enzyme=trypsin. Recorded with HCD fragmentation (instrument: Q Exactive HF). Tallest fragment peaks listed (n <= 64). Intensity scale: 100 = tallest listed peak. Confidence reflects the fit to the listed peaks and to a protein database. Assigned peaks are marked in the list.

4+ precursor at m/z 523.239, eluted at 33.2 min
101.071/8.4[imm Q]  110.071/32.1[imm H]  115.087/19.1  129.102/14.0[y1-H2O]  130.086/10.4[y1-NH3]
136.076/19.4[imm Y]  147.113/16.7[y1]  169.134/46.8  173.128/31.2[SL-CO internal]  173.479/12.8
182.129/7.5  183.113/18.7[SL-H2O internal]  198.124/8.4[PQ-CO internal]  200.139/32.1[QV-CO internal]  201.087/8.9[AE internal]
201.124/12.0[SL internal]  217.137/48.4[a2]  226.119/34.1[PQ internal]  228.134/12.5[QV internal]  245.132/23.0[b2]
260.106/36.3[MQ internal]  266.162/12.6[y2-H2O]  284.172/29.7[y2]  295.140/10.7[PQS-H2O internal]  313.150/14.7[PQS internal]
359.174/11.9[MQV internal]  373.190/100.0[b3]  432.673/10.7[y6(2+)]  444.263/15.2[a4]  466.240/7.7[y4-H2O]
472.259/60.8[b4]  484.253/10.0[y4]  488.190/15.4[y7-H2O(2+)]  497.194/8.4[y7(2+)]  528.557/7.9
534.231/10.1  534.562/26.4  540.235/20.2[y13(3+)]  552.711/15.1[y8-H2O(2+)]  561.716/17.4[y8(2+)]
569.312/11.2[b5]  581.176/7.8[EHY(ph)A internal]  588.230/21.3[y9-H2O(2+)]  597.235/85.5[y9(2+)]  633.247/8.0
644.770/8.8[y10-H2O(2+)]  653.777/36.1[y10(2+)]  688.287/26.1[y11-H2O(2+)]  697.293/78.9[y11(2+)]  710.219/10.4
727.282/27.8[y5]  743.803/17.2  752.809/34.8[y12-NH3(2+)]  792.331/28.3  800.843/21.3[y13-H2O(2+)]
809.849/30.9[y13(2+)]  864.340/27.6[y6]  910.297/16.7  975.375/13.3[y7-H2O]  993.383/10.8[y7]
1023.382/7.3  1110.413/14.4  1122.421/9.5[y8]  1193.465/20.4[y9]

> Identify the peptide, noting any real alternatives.
LMQVPQSLAEEHY(ph)AEHK - 99%

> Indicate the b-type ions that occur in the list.
b2, b3, b4 and b5.